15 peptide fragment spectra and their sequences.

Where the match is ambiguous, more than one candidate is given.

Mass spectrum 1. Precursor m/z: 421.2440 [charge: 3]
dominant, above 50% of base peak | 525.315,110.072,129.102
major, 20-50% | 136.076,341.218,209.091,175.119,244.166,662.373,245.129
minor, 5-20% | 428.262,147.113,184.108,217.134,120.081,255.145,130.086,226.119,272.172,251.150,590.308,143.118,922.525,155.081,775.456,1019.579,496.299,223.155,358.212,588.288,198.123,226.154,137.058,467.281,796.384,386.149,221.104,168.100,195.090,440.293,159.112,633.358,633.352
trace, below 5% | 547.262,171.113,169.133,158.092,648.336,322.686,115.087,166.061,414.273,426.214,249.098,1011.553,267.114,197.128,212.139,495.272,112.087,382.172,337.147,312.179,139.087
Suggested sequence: NKPFLHPGVPR - very strong, 99%
Backbone bonds with an ion: 8 of 10
Peak labels: immonium H 110.072, immonium R-NH3 112.087, immonium F 120.081, y1-NH3 158.092, y1 175.119, b2-NH3 226.119, y2-NH3 255.145, y2 272.172, int(PFL) 358.212, y4 428.262, int(PFLH) 495.272, y5 525.315, y6 662.373, y7 775.456, y8 922.525, y9 1019.579

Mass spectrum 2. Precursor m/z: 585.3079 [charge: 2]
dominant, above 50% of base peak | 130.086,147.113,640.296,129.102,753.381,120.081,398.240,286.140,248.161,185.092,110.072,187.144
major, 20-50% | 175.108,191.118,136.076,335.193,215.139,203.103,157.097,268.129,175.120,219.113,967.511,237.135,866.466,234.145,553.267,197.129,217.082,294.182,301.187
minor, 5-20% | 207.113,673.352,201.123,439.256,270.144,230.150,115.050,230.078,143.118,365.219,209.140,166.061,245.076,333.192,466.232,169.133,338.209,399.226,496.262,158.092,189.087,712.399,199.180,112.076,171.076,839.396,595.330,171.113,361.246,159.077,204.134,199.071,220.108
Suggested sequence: TTTLISSMTSK - very strong, 99%
Backbone bonds with an ion: 9 of 10
Peak labels: y1-H2O 129.102, y1-NH3 130.086, y1 147.113, a2 175.108, b2-H2O 185.092, b2 203.103, y2 234.145, y5-H2O(2+) 268.129, b3-H2O 286.140, y3 335.193, b4-H2O 399.226, y4 466.232, y5 553.267, y6 640.296, y7 753.381, y8 866.466, y9 967.511

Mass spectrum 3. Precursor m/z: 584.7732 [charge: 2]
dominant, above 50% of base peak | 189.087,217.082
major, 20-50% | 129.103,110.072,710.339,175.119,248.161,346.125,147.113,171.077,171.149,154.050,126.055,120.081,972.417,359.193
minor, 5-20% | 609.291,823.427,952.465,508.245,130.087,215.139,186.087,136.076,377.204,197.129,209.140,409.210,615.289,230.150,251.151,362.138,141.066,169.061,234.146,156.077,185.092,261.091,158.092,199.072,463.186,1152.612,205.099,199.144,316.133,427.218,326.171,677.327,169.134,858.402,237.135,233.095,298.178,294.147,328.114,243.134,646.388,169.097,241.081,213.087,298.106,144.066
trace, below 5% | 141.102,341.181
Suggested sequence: SEELTTMETK - very strong, 99%
Backbone bonds with an ion: 8 of 9
Peak labels: y1-H2O 129.103, y1-NH3 130.087, y1 147.113, a2 189.087, int(LT-H2O) 197.129, b2-H2O 199.072, int(TM-CO) 205.099, int(LT) 215.139, b2 217.082, y2-H2O 230.150, int(TM) 233.095, int(EL) 243.134, y2 248.161, int(ME) 261.091, b3-H2O 328.114, b3 346.125, y3-H2O 359.193, int(TME) 362.138, y3 377.204, int(TTME) 463.186, y4 508.245, y5 609.291, y6 710.339, y7 823.427, y8 952.465

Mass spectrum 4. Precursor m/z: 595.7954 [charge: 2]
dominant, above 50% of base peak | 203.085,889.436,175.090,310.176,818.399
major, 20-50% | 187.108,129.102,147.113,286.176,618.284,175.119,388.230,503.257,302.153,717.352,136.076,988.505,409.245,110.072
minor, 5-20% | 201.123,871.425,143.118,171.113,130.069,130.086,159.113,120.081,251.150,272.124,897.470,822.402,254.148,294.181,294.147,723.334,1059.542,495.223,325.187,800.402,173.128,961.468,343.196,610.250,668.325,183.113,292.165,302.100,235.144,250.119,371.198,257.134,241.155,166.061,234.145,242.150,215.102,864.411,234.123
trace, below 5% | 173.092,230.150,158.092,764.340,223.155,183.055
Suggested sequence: MAVATVDDNVR - very strong, 99%
Backbone bonds with an ion: 9 of 10
Peak labels: int(AV-CO) 143.118, y1-NH3 158.092, int(AV) 171.113, int(AT) 173.092, int(TV-CO) 173.128, a2 175.090, y1 175.119, int(TV-H2O) 183.113, int(VD-CO) 187.108, int(TV) 201.123, b2 203.085, int(VD) 215.102, int(AVA) 242.150, b3 302.153, int(AVAT) 343.196, y3 388.230, y4 503.257, y5 618.284, y6 717.352, y7 818.399, y8-H2O 871.425, y8 889.436, y9 988.505, y10 1059.542

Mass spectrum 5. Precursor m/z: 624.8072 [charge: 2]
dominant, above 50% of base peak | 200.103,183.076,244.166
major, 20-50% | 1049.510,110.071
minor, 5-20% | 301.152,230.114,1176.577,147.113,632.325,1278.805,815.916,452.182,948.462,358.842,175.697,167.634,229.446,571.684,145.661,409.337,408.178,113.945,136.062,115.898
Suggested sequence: AQTSTQSTEAPK - strong, 90%
Backbone bonds with an ion: 5 of 11
Peak labels: y1 147.113, b2-NH3 183.076, b2 200.103, int(QT) 230.114, y2 244.166, b3 301.152, y6 632.325, y9 948.462, y10 1049.510

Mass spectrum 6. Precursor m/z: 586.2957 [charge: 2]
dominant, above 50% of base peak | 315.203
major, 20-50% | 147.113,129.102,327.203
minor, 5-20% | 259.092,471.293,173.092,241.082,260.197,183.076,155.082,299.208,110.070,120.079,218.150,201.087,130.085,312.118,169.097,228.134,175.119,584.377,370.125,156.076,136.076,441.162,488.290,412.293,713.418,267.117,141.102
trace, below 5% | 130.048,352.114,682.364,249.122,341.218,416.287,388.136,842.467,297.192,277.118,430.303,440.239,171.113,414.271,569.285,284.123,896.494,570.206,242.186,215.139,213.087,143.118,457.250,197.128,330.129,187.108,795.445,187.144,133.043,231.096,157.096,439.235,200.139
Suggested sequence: EAEEEIGVPAK - very strong, 99%
Backbone bonds with an ion: 9 of 10
Peak labels: y1-H2O 129.102, y1-NH3 130.085, int(PA-CO) 141.102, int(IG-CO) 143.118, y1 147.113, int(GV) 157.096, int(PA) 169.097, int(IG) 171.113, a2 173.092, b2-H2O 183.076, int(VP) 197.128, y2-H2O 200.139, b2 201.087, y2 218.150, int(EE-CO) 231.096, int(EE-H2O) 241.082, int(EE) 259.092, y3-H2O 297.192, b3-H2O 312.118, y3 315.203, b3 330.129, int(EEE-H2O) 370.125, int(EEE) 388.136, y4 414.271, b4-H2O 441.162, y5 471.293, b5-H2O 570.206, y6 584.377, y7 713.418, y8 842.467

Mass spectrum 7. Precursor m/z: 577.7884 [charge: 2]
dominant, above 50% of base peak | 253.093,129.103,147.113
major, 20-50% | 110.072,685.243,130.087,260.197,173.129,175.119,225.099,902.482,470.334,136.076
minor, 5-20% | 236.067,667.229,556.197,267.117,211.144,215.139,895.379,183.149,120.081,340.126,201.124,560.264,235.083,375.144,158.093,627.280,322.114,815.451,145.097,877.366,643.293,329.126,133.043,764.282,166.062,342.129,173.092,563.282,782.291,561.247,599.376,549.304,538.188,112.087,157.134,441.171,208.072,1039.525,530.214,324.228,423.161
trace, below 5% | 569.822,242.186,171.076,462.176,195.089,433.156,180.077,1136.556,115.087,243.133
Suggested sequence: DHSTDEPIIK - very strong, 99%
Backbone bonds with an ion: 8 of 9
Peak labels: immonium H 110.072, y1-H2O 129.103, y1-NH3 130.087, y1 147.113, int(PI-CO) 183.149, int(PI) 211.144, a2 225.099, b2-H2O 235.083, y2-H2O 242.186, b2 253.093, y2 260.197, b3-H2O 322.114, int(PII) 324.228, b3 340.126, int(DEP) 342.129, b4-H2O 423.161, int(STDE) 433.156, b4 441.171, y4 470.334, b5-H2O 538.188, b5 556.197, y5 599.376, b6-H2O 667.229, b6 685.243, b7-H2O 764.282, b7 782.291, y7 815.451, b8-H2O 877.366, b8 895.379, y8 902.482

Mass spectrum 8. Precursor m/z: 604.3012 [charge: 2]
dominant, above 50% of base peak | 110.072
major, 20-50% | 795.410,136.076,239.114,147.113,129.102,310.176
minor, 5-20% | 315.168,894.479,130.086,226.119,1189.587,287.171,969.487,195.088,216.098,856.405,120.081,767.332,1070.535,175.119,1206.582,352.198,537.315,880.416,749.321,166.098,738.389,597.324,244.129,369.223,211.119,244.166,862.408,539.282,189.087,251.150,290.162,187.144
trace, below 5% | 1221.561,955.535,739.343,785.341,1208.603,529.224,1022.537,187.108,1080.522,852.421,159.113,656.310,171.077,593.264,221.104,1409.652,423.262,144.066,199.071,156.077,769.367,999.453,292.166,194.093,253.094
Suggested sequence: HTISGDSSLYK - very strong, 99%
Backbone bonds with an ion: 8 of 10
Peak labels: immonium H 110.072, y1-H2O 129.102, y1-NH3 130.086, immonium Y 136.076, y1 147.113, a2 211.119, b2-H2O 221.104, b2 239.114, y5-H2O(2+) 290.162, y2-H2O 292.166, y2 310.176, b3 352.198, y3 423.262, b6-H2O 593.264, y5 597.324, b8-H2O 767.332, y7 769.367, b8 785.341, y8 856.405, b9-H2O 880.416, y9 969.487, y10 1070.535

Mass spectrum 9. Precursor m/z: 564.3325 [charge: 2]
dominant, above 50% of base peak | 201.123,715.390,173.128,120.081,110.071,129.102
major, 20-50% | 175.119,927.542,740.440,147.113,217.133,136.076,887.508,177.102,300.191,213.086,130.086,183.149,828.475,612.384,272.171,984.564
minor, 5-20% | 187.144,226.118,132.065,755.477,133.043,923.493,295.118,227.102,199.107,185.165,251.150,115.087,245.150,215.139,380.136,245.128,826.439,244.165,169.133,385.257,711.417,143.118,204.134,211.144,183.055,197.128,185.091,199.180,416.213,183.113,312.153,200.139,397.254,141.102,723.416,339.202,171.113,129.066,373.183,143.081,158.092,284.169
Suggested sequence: TVVLPQIMAR - strong, 90%
Backbone bonds with an ion: 4 of 9
Peak labels: y1-NH3 158.092, a2 173.128, y1 175.119, b2-H2O 183.113, b2 201.123, b3 300.191, int(LPQ) 339.202, y6 715.390, y7 828.475, y8 927.542

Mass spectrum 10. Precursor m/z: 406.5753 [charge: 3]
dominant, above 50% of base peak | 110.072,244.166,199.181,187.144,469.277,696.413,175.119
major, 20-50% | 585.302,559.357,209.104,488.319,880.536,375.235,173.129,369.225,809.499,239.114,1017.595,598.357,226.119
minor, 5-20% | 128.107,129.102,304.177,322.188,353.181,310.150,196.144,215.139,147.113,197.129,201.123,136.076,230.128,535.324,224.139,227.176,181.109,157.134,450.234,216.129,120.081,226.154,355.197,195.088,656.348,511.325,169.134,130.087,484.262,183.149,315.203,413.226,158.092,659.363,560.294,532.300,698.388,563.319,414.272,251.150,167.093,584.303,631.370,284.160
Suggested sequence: VTHALHALSIR - very strong, 99%
Backbone bonds with an ion: 8 of 10
Peak labels: immonium H 110.072, y1-NH3 158.092, a2 173.129, y1 175.119, b2 201.123, int(THA) 310.150, int(HAL) 322.188, y3 375.235, y4 488.319, y5 559.357, a6 631.370, b6 659.363, y6 696.413, y7 809.499, y8 880.536, y9 1017.595

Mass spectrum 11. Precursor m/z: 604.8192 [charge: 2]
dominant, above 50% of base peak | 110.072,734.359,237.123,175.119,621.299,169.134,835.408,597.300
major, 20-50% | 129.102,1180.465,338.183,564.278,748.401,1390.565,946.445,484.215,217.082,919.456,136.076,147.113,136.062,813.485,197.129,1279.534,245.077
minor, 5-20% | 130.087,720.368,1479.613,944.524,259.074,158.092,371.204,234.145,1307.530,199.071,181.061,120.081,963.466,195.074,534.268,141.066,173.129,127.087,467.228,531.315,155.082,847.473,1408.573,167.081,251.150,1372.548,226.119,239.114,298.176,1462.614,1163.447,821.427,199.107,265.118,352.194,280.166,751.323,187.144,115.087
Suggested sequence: TYPVTIYHSK - very strong, 99%
Backbone bonds with an ion: 7 of 9
Peak labels: immonium H 110.072, y1-H2O 129.102, y1-NH3 130.087, immonium Y 136.076, y1 147.113, y2 234.145, a2 237.123, b2 265.118, int(PVT-H2O) 280.166, int(PVT) 298.176, y3 371.204, y4 534.268, y6 748.401, y7 847.473, y8 944.524

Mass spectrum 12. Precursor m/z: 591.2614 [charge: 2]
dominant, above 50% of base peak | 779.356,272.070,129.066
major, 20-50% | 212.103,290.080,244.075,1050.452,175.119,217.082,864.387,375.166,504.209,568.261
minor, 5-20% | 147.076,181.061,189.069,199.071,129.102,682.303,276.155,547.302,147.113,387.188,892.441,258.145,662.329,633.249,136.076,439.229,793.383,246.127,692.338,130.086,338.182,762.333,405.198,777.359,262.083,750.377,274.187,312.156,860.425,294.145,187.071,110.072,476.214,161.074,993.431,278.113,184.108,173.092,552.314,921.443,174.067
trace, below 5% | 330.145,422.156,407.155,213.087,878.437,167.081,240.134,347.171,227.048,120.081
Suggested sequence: EC(+57.02)LPNYEEK - very strong, 99%
Backbone bonds with an ion: 7 of 8
Peak labels: y1-H2O 129.102, y1-NH3 130.086, immonium Y 136.076, y1 147.113, y2-H2O 258.145, a2 262.083, b2-H2O 272.070, y2 276.155, b2 290.080, a3 375.166, y3-H2O 387.188, y3 405.198, int(NYE) 407.155, int(YEE) 422.156, int(PNYE) 504.209, y4 568.261, int(PNYEE) 633.249, y5 682.303, y6-NH3 762.333, y6 779.356, y7 892.441

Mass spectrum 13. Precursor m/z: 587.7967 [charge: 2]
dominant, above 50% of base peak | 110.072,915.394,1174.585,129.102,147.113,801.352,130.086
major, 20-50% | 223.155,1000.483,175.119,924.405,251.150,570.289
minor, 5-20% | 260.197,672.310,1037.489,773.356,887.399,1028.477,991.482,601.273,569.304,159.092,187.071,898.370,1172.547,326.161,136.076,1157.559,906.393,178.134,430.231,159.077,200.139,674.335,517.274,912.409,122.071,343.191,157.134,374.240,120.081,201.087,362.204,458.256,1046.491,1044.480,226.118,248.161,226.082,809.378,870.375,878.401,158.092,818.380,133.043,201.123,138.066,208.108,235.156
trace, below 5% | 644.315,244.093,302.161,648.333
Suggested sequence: WREEAENLK - very strong, 99%
Backbone bonds with an ion: 6 of 8
Peak labels: y1-H2O 129.102, y1-NH3 130.086, y1 147.113, immonium W 159.092, y2 260.197, b2-NH3 326.161, b2 343.191, y3 374.240, b4 601.273, a5 644.315, b5 672.310, a6 773.356, b6 801.352, a7 887.399, b7-NH3 898.370, b7 915.394, a8 1000.483, b8 1028.477, p 1174.585

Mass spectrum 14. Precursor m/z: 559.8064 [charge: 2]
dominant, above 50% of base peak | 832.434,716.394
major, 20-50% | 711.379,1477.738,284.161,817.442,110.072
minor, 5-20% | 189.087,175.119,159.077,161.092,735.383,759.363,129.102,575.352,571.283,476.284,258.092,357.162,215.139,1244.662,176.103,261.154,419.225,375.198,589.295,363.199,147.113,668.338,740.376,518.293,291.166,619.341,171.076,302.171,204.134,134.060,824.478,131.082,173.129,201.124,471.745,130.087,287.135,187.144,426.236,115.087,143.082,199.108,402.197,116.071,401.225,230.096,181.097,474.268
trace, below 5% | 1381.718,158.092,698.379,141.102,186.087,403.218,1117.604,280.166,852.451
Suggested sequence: TSITPTVQSGK - very strong, 99%
Backbone bonds with an ion: 9 of 10
Peak labels: y1-H2O 129.102, y1-NH3 130.087, y1 147.113, a2 161.092, b2-H2O 171.076, b2 189.087, y2 204.134, b3-H2O 284.161, y3 291.166, b3 302.171, y4-NH3 402.197, b4 403.218, y4 419.225, int(PTVQ) 426.236, y5 518.293, y6 619.341, y7-H2O 698.379, y7 716.394, y8 817.442

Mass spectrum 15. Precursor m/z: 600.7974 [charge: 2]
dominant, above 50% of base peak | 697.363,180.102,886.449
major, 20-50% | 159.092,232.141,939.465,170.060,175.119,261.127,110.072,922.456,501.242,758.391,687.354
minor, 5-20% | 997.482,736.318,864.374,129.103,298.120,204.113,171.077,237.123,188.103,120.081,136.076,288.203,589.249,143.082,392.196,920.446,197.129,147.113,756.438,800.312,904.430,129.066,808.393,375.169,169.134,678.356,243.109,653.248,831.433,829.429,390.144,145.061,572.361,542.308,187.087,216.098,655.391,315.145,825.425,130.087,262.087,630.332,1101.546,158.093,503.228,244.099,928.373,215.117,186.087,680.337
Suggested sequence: WQGAAGGAGAGAAR - strong, 90%
Backbone bonds with an ion: 6 of 13
Peak labels: y1-NH3 158.093, immonium W 159.092, y1 175.119, int(AGG) 186.087, int(GGAG) 243.109, b2-NH3 298.120, b2 315.145, y8 630.332, y9 687.354, y10 758.391, y11 829.429, y12 886.449, y13-NH3 997.482

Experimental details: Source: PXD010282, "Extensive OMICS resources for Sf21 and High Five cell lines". The study's record names Spodoptera frugiperda and Trichoplusia ni. Protease: trypsin. Fragment peaks have been charge-reduced to 1+ wherever their charge could be determined.